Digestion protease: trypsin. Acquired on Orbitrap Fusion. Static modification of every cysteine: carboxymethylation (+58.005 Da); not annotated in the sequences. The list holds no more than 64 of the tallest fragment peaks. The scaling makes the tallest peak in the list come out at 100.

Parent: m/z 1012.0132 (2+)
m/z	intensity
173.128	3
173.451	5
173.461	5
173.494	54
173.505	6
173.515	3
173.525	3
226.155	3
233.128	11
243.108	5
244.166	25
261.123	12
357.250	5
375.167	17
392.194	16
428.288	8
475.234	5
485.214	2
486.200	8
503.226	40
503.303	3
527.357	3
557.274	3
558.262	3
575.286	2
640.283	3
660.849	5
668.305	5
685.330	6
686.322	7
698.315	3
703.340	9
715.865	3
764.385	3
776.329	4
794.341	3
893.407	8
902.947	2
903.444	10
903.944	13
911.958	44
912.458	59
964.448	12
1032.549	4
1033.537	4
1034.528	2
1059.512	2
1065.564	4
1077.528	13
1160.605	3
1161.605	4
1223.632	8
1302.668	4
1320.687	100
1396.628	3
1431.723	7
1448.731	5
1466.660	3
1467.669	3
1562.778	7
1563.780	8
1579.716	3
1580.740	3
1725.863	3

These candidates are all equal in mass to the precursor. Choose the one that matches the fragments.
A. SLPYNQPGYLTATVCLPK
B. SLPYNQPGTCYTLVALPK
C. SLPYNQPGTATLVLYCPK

Chosen: B (SLPYNQPGTCYTLVALPK). The matched b and y ions number 11 for A, 14 for B and 11 for C.

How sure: confident
Fragment annotation: 244.166 y2, 357.250 y3, 428.288 y4, 527.357 y5, 1065.564 y9, 1223.632 y11, 1320.687 y12, 660.849 y12^2+, 1448.731 y13, 1562.778 y14, 1725.863 y15, 911.958 y16^2+, 575.286 b5, 703.340 b6, 226.155 y2-18, 1302.668 y12-18, 1431.723 y13-17, 715.865 y13-18^2+, 902.947 y16-18^2+, 903.444 y16-17^2+, 557.274 b5-18, 558.262 b5-17, 685.330 b6-18, 686.322 b6-17, 173.128 a2, 233.128 internal-PY-28, 243.108 internal-NQ, 261.123 internal-PY, 375.167 internal-PYN, 503.226 internal-PYNQ, 903.944 y16-17^2+ isotope, 912.458 y16^2+ isotope, 1563.780 y14 isotope